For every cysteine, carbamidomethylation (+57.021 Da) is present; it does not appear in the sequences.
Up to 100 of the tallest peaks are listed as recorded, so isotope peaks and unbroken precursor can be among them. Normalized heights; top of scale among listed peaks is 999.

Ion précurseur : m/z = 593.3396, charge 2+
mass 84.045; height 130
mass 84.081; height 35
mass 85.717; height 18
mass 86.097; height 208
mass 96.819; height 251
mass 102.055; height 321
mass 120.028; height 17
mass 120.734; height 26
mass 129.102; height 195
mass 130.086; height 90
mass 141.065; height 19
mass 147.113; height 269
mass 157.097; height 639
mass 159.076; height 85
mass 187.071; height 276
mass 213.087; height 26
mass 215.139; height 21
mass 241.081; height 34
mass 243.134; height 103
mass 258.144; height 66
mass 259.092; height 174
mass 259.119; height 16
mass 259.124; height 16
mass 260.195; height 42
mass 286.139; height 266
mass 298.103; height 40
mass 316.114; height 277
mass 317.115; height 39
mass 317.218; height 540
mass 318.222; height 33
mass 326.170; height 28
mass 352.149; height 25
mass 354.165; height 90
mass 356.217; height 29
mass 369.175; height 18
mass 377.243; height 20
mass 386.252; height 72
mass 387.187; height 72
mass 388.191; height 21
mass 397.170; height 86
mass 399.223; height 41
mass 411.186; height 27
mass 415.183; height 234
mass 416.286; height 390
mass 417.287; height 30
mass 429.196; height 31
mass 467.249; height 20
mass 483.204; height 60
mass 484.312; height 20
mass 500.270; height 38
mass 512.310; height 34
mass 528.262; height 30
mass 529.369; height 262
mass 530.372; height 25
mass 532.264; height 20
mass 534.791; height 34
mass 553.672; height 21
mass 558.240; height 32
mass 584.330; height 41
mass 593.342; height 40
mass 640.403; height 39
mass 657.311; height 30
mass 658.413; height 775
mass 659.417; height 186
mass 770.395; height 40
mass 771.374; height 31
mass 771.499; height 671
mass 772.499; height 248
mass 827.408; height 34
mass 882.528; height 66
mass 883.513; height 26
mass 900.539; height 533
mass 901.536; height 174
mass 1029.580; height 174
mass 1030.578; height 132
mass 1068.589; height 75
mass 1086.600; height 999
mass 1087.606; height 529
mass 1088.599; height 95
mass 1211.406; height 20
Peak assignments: y1 +K = 147.113; y2 +I = 260.195; y3 +G = 317.218; y4 +V = 416.286; y5 +I = 529.369; y6 +E = 658.413; y7 +I = 771.499; y7^2 = 386.252; y8 +E = 900.539; y9 +E = 1029.580; y10 +G = 1086.600; b2 +VG = 157.097; b3 +E = 286.139; b4 +E = 415.183; b5 +I = 528.262; b6 +E = 657.311; b7 +I = 770.395; y1-NH3 = 130.086; y6-H2O = 640.403; y7-H2O^2 = 377.243; y8-H2O = 882.528; y8-NH3 = 883.513; y10-H2O = 1068.589; b4-H2O = 397.170; a2 = 129.102; a3 = 258.144; a4 = 387.187; a5 = 500.270; prec-H2O^2 = 584.330; prec^2 = 593.342; internal GE-CO = 159.076; internal GE = 187.071; internal EI-CO = 215.139; internal EE-H2O = 241.081; internal EI = 243.134; internal EE = 259.092; internal GEE-H2O = 298.103; internal GEE = 316.114; internal IEI = 356.217; internal EIVG = 399.223; internal GEEI = 429.196; imm. E-H2O = 84.045; imm. K-NH3 = 84.081; imm. L/I = 86.097; imm. E = 102.055; internal GEE isotope = 317.115; y3 isotope = 318.222; a4 isotope = 388.191; y4 isotope = 417.287; y5 isotope = 530.372; y6 isotope = 659.417; y7 isotope = 772.499; y8 isotope = 901.536; y9 isotope = 1030.578; y10 isotope = 1087.606
Proposed peptide: VGEEIEIVGIK
Reliability: 99%
Mods: none
Calculated monoisotopic mass: 1184.6653 Da
Error: -0.5 ppm
Matched intensity: 91%
Bond coverage: 10 of 10
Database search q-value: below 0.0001

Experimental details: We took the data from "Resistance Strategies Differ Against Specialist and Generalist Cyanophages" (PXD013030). Sample details: organism: Synechococcus; treatment: cyanophage infection. Proteolytic enzyme: trypsin. Which instrument and fragmentation? Q Exactive and HCD.